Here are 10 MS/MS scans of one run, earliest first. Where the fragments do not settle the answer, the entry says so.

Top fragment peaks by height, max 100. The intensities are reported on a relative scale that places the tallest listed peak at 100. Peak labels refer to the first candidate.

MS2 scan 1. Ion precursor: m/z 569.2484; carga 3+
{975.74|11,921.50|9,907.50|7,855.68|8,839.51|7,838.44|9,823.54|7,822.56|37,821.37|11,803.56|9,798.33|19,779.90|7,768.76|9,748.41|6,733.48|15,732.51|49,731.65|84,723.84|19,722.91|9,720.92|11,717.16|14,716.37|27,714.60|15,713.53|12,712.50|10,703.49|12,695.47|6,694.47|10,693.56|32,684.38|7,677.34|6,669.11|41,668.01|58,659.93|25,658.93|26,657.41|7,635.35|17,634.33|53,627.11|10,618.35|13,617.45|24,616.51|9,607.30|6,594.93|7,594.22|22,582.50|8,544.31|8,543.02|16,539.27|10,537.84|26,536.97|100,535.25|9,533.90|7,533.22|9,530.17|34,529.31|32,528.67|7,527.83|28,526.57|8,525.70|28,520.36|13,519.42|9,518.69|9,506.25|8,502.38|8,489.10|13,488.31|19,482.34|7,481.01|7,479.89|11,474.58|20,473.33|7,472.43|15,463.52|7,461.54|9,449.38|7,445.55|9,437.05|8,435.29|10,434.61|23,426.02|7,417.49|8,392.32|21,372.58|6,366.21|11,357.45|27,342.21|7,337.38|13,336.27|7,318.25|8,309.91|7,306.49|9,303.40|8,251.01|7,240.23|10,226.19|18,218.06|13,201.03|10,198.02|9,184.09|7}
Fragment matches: 472.43 y3 +HC[+57.0215]R | 529.31 y4 +G | 463.52 y7^2+ +GHW[+15.9949] | 536.97 y8^2+ +F | 594.22 y9^2+ +D | 668.01 y10^2+ +F | 519.42 b4 | 634.33 b5 +D | 838.44 b7 +FG | 226.19 b2-18 | 502.38 b4-17 | 488.31 b8^2+ or y11^3+ | 731.65 y11^2+ or y5 | 635.35 b5 M+1
Ranked matches: {"NEKFDFGHW[+15.9949]GHC[+57.0215]R": "70%", "none of these": "30%"}

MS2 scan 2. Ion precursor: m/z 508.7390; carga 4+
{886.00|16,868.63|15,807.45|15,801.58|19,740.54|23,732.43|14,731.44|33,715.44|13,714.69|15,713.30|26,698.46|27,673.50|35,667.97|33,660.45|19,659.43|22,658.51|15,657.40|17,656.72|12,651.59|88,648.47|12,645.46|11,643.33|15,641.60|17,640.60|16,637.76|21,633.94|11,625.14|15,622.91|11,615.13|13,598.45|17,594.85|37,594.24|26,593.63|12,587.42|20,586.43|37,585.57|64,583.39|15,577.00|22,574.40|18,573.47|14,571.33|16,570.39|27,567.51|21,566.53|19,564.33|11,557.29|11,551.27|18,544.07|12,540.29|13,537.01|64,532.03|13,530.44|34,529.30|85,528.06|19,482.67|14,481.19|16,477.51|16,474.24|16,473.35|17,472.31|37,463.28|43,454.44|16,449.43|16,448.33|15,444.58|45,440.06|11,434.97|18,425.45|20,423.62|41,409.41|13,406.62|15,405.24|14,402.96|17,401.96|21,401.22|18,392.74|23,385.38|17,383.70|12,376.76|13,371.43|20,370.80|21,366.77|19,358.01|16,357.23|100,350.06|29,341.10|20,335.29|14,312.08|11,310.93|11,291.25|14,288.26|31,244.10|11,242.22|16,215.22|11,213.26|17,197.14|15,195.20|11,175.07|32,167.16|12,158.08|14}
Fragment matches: 175.07 y1 +R | 335.29 y2 +C[+57.0215] | 472.31 y3 +H | 529.30 y4 +G | 731.44 y5 +W[+15.9949] | 463.28 y7^2+ +GH | 537.01 y8^2+ +F | 667.97 y10^2+ +FD | 570.39 b5 | 698.46 b6 +K | 423.62 b7^2+ +F | 651.59 b11^2+ | 530.44 y4 M+1 | 732.43 y5 M+1
Ranked matches: {"LGRNEKFDFGHW[+15.9949]GHC[+57.0215]R": "40%", "LGRNEKFDFGH[+15.9949]WGHC[+57.0215]R": "30%", "none of these": "30%"}
The doubt is over which residue is modified.

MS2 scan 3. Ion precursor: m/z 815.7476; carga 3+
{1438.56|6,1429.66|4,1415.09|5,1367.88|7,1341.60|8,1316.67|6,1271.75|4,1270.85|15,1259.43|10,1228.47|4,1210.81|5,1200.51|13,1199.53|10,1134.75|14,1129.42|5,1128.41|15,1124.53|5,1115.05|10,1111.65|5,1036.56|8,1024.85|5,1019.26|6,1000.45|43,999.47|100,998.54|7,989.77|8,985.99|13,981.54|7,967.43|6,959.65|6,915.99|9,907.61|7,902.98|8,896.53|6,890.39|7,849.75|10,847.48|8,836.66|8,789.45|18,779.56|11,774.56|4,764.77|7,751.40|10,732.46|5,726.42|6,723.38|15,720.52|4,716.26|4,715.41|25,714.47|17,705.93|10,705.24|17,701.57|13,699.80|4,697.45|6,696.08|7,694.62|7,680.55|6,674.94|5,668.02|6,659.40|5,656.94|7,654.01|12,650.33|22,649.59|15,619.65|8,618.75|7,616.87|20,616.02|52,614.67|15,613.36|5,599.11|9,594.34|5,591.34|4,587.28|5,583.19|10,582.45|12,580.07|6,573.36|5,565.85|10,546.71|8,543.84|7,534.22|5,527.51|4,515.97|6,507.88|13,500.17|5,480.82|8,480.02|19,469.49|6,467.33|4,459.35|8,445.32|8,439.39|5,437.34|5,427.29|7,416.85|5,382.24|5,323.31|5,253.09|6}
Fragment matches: 439.39 y3 +TYR | 999.47 y8 | 1128.41 y9 +E | 1199.53 y10 +A | 1341.60 y12 +AA | 1115.05 y21^2+ | 1316.67 b14 | 723.38 b15^2+ +E | 902.98 b18^2+ +PFD | 981.54 y8-18 | 847.48 b8-17 | 714.47 b15-18^2+ | 650.33 b14-17^2+ or b14-18^2+ | 1000.45 y8 M+1 | 1129.42 y9 M+1
Ranked matches: {"QSPPKKPTPAAAAAEPFDNSTYR as its M+1 isotope": "99%"}
Modifications: none
Monoisotopic mass: 2443.2132 Da
Bond coverage: 7 of 22

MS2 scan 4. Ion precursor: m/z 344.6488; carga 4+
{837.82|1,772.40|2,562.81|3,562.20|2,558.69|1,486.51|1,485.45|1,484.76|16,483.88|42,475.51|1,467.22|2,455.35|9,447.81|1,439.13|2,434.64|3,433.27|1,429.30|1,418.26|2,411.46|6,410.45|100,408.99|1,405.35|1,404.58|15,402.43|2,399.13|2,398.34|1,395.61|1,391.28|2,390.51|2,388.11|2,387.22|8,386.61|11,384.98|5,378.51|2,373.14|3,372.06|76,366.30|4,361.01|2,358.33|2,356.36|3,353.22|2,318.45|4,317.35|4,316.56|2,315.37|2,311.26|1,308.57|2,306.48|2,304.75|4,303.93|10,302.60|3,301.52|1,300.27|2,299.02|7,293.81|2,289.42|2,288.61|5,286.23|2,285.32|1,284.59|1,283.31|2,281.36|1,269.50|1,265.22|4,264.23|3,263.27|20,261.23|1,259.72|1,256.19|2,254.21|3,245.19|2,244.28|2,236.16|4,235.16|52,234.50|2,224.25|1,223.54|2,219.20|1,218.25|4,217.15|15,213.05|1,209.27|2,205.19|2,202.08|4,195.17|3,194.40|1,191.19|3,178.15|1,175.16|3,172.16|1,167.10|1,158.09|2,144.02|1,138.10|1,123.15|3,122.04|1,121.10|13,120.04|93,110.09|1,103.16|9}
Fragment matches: 175.16 y1 +R | 455.35 y6^2+ | 303.93 y6^3+ | 483.88 y7^2+ +G | 372.06 y8^3+ +F | 410.45 y9^3+ +D | 263.27 b2 +FD | 467.22 b4 +FG | 302.60 b5^2+ +H | 235.16 a2 | 386.61 y5^2+ or b6-18^2+ | 120.04 imm(F)
Ranked matches: {"FDFGHWGH[+57.0215]C[+57.0215]R": "75%", "none of these": "25%"}

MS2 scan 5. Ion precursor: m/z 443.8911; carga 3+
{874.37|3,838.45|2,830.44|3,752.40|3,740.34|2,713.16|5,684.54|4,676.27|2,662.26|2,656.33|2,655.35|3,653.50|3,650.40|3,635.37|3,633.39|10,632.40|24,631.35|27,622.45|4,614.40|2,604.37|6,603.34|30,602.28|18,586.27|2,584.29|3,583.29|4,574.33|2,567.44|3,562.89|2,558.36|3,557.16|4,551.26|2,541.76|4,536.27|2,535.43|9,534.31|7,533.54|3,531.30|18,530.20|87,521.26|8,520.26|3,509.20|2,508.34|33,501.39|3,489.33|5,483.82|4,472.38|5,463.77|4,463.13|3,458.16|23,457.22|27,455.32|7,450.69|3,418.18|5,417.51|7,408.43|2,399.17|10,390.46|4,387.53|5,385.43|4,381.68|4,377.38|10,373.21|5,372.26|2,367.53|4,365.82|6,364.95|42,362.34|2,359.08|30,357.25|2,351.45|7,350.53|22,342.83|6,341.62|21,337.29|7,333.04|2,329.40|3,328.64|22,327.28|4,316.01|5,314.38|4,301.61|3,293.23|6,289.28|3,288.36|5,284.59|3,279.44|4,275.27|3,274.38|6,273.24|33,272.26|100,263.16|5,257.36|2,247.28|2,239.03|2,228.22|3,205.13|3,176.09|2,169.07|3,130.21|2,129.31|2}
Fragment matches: 272.26 y2 +PR | 534.31 y4 +FD | 631.35 y5 +P | 364.95 y6^2+ +P | 501.39 b4 | 602.28 b5 +T | 350.53 b6^2+ +P | 399.17 b7^2+ +P | 530.20 b9^2+ +FD | 341.62 b6-18^2+ or b6-17^2+
Ranked matches: {"GKW[+31.9898]PTPPFDPR": "85%", "none of these": "15%"}
Modifications: dioxidation on W3
Monoisotopic mass: 1328.6513 Da
Bond coverage: 5 of 10

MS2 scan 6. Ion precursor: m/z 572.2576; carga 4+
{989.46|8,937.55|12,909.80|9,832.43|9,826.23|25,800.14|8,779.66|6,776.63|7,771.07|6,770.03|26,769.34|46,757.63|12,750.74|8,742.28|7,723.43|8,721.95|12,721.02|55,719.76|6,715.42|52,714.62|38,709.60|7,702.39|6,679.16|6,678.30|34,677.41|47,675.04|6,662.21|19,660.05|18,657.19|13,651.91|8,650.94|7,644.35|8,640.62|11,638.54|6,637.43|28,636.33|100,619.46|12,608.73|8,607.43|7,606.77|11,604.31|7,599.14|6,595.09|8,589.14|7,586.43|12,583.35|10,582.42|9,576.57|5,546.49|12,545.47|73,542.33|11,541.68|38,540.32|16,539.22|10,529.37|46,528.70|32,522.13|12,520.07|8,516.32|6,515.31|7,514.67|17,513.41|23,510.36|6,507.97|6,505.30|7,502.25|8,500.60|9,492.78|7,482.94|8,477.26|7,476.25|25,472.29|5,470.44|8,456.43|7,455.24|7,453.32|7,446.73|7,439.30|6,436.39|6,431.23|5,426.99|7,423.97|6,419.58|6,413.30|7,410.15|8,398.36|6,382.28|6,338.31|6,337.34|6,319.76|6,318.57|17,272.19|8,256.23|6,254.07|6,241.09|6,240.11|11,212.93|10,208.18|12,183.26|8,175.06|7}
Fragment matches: 476.25 y5 | 636.33 y6 +C[+57.0215] | 619.46 y11^2+ | 338.31 b3 +SHL | 721.02 b11^2+ | 769.34 b12^2+ +P | 513.41 b12^3+ | 826.23 b13^2+ +I | 657.19 b16^3+ +C[+57.0215]GT | 477.26 y5 M+1 | 637.43 y6 M+1
Ranked matches: {"SHLFFC[+57.0215]TREM[+15.9949]DPIC[+57.0215]GTNGK": "50%", "SH[+15.9949]LFFC[+57.0215]TREMDPIC[+57.0215]GTNGK": "15%", "none of these": "35%"}
The doubt is over which residue is modified.

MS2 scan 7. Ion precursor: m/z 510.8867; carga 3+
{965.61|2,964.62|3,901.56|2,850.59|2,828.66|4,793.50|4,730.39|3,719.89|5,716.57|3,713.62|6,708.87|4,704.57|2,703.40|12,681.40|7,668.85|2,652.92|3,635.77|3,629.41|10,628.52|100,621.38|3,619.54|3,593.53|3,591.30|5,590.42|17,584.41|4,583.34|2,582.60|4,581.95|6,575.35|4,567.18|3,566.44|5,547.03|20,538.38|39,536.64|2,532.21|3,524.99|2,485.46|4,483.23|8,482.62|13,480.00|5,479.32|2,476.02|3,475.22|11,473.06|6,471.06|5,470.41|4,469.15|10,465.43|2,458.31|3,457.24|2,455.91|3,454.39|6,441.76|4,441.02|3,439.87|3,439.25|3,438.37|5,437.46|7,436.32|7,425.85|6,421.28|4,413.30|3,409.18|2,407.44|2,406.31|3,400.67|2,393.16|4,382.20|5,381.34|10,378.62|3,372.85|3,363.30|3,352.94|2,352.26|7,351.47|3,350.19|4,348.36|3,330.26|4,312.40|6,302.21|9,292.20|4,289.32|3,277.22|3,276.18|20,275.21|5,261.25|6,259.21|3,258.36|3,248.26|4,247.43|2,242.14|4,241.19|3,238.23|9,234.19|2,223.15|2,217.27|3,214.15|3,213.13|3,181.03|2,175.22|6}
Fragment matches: 175.22 y1 +R | 475.22 y3 +YH | 238.23 y3^2+ | 590.42 y4 +D | 703.40 y5 +L | 850.59 y6 +F | 964.62 y7 +N | 482.62 y7^2+ | 547.03 y8^2+ +Q | 628.52 y9^2+ +Y | 276.18 b2 +N[+0.9840]C[+57.0215] | 681.40 b5 +YQN | 591.30 y4 M+1 | 704.57 y5 M+1 | 965.61 y7 M+1
Ranked matches: {"N[+0.9840]C[+57.0215]YQNFLDYHR": "50%", "NC[+57.0215]YQ[+0.9840]NFLDYHR": "25%", "NC[+57.0215]YQN[+0.9840]FLDYHR": "20%"}
The doubt is over which residue is modified.

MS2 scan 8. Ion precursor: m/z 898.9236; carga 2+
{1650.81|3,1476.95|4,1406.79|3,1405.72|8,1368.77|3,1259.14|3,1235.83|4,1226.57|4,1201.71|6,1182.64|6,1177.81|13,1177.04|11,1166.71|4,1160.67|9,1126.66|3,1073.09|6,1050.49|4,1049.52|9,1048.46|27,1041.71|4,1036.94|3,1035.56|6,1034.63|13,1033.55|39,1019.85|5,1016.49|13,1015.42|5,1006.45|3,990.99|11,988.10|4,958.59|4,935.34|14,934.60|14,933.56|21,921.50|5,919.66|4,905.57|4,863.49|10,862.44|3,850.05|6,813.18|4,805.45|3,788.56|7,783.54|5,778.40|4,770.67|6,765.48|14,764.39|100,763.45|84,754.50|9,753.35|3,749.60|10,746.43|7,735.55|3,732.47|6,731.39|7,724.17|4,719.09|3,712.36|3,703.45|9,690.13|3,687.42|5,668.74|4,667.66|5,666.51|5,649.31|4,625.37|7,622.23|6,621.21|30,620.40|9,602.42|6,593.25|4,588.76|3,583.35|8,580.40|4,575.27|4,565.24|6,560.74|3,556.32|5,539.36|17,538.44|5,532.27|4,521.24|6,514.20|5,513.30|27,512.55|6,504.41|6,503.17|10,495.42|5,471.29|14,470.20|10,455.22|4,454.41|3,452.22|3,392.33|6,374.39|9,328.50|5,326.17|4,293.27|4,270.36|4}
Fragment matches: 538.44 y5 | 666.51 y7 +GA | 763.45 y8 +P | 933.56 y10 +GL | 1048.46 y11 +D | 1177.81 y12 +Q[+0.9840] | 1405.72 y14 +EV | 703.45 y14^2+ | 293.27 b2 +EY | 392.33 b3 +V | 620.40 b5 +EV | 749.60 b6 +Q[+0.9840] | 921.50 b8 +DG | 649.31 y7-17 | 746.43 y8-17 | 374.39 b3-18 | 503.17 b4-18 | 602.42 b5-18 | 731.39 b6-18 | 1016.49 b9-18 | 1160.67 y12-17 or a11 | 934.60 y10 M+1 | 1049.52 y11 M+1 | 1406.79 y14 M+1
Ranked matches: {"EYVEVQ[+0.9840]DGLPGAGNYGK": "65%", "EYVEVQDGLPGAGN[+0.9840]YGK": "30%"}
The doubt is over which residue is modified.

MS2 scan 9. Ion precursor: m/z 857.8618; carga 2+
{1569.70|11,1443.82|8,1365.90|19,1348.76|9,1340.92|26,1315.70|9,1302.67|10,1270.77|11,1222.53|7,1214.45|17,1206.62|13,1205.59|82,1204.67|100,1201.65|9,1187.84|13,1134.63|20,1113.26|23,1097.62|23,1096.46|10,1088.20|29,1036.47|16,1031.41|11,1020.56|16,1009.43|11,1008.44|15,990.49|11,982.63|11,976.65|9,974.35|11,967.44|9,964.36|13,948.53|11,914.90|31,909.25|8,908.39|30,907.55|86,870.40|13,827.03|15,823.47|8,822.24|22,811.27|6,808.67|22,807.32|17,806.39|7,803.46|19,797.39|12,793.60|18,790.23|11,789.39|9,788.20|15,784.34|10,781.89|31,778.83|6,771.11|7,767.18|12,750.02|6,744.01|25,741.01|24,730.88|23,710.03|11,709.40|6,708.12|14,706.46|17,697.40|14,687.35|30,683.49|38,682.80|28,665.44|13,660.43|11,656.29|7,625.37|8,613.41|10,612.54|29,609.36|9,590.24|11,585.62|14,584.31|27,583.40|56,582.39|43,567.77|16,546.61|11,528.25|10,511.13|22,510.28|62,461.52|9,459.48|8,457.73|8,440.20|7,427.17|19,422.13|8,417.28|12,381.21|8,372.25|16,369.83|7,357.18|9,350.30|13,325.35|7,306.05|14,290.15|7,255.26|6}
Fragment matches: 290.15 y2 +DR | 697.40 y5 +YDQ[+0.9840] | 811.27 y6 +N | 1205.59 y10 | 683.49 y11^2+ +C[+57.0215] | 350.30 b2 +YW | 510.28 b3 +C[+57.0215] | 706.46 b5 +PV | 807.32 b6 +T | 511.13 b3 M+1 | 1206.62 y10 M+1
Ranked matches: {"YWC[+57.0215]PVTPNYDQ[+0.9840]DR": "85%", "YWC[+57.0215]PVTPN[+0.9840]YDQDR": "10%"}
The doubt is over which residue is modified.
Modifications: carbamidomethylation on C3 and deamidation on Q11
Monoisotopic mass: 1713.7093 Da
Bond coverage: 7 of 12

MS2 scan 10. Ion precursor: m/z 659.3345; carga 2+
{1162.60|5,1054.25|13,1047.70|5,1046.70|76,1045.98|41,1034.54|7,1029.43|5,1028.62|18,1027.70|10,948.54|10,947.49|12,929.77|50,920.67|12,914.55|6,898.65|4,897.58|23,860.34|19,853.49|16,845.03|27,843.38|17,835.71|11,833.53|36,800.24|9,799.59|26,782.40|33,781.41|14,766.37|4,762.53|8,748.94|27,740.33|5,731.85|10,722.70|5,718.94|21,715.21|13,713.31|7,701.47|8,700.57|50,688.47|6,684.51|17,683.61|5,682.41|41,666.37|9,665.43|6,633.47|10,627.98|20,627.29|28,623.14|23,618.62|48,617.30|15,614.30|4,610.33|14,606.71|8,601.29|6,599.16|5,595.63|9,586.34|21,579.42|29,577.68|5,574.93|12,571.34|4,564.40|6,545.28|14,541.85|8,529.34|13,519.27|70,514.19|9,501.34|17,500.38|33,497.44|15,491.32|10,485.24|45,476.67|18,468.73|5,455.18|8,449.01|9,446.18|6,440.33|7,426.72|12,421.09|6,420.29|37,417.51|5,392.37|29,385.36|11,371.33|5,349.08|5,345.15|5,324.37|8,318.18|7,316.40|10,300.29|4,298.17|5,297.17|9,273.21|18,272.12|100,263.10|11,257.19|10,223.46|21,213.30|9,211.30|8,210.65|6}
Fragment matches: 272.12 y2 +PR | 371.33 y3 +V | 485.24 y4 +N | 586.34 y5 +T | 700.57 y6 +N | 799.59 y7 +V | 1045.98 y9 +FV | 420.29 b3 +[+27.9949]-PM[+15.9949]F | 519.27 b4 +V | 618.62 b5 +V | 833.53 b7 +NT | 947.49 b8 +N | 1046.70 b9 +V | 1027.70 y9-18 | 392.37 a3 | 491.32 a4 | 1028.62 b9-18 or y9-17 | 701.47 y6 M+1 | 1047.70 b9 M+1
Ranked matches: {"[+27.9949]-PM[+15.9949]FVVNTNVPR": "80%", "[+27.9949]-P[+15.9949]MFVVNTNVPR": "5%"}
The doubt is over which residue is modified.

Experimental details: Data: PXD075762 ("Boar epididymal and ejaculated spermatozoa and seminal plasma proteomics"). Taxonomy: Sus scrofa domesticus. Sample details: strain: Pietrain; material: ejaculated spermatozoa; health: mature fertile; fraction: gel band 19; extract: SDS extraction, SDS-PAGE in-gel tryptic digest. The sample was digested using trypsin. The instrument was LTQ Orbitrap Velos, and the fragmentation method was CID. Fragments were measured at unit resolution, so match them within 0.5 m/z.